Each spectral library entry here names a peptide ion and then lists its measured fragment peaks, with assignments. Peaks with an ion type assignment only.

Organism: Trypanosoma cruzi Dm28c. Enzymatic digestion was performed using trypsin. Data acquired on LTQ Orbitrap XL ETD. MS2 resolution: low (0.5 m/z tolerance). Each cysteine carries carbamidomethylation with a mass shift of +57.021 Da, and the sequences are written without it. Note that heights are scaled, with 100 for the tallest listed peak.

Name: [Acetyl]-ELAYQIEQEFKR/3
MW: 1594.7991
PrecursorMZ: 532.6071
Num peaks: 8
267.09 3 b2-H2O
338.20 2 b3-H2O
418.80 4 y6++
438.01 2 y10+++
475.43 13 y7++
539.52 5 y8++
620.97 47 y9++
656.51 100 y10++
Confidence: probable, 85%

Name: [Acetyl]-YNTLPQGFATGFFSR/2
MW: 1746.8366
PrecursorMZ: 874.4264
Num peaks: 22
320.23 3 b2
403.10 19 b3-H2O
409.21 6 y3
421.15 10 b3
516.22 15 b4-H2O
534.39 5 b4
607.96 25 y11++
613.39 11 y5 or b5-H2O
714.44 7 y6
771.91 5 y14++
785.43 18 y7
786.35 5 y7 M+1
932.53 4 y8
963.51 4 b8
989.52 10 y9
990.61 5 y9 M+1
1034.49 4 b9
1196.57 4 y11-H2O
1214.65 100 y11
1215.58 48 y11 M+1
1327.72 5 y12
1339.62 3 b12
Confidence: probable, 85%

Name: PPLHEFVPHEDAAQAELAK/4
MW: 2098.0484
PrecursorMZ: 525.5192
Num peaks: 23
287.80 9 b5++
331.17 15 y3
361.18 13 b6++
433.68 73 b11+++
445.28 34 b4
457.45 92 b12+++
460.32 27 y4
461.23 9 y4 M+1
531.29 57 y5
532.40 17 y5 M+1
640.45 29 y12++
642.36 28 y6-NH3
650.04 25 b11++
659.30 37 y6
660.33 20 y6 M+1
668.20 57 y18+++
685.52 78 b12++
721.10 100 b13++
763.64 14 y14++
783.43 8 y8-H2O
784.97 39 b14++
820.53 25 b7 or b15++
885.19 14 b16++
Confidence: confident, 99%